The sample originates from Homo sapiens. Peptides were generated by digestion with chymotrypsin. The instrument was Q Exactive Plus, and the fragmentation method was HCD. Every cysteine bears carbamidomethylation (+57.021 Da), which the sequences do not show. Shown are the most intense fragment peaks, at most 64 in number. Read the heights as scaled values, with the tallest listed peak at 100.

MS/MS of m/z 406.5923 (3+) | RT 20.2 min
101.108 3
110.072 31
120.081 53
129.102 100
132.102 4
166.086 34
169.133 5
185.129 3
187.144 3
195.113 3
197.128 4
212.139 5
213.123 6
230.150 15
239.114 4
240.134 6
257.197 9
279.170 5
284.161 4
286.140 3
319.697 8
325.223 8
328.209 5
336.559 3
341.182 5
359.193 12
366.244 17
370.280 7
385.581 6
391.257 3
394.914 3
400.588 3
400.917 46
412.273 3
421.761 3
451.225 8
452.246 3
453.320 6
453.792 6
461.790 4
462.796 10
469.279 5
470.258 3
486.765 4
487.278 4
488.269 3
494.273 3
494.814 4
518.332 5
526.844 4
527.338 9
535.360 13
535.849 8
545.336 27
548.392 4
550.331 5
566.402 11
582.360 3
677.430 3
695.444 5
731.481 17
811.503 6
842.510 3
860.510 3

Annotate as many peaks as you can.
101.108 a1+, 120.081 immonium F, 166.086 y1+, 169.133 int(PV-CO), 197.128 int(PV), 212.139 b2-H2O+, 213.123 b2-NH3+, 230.150 b2+, 257.197 int(KK), 279.170 y2+, 284.161 b5-NH3++, 325.223 int(PVK), 341.182 int(TKE-H2O), 359.193 int(TKE), 366.244 y6++, 370.280 int(KKI), 400.588 prec-H2O+++, 400.917 prec-NH3+++, 421.761 y7-H2O++, 453.320 int(PVKK), 461.790 b8-NH3++, 469.279 b4-H2O+, 470.258 b4-NH3+, 494.814 y8++, 518.332 y4-NH3+, 526.844 b9++, 535.360 y4+, 545.336 y9++, 566.402 int(PVKKI), 731.481 y6+, 811.503 b7+, 842.510 y7-H2O+

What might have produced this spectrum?
KTKEPVKKIF, probability 99%

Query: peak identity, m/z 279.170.
m/z 279.170, ion y2+, the last 2 residues (IF), charge 1+.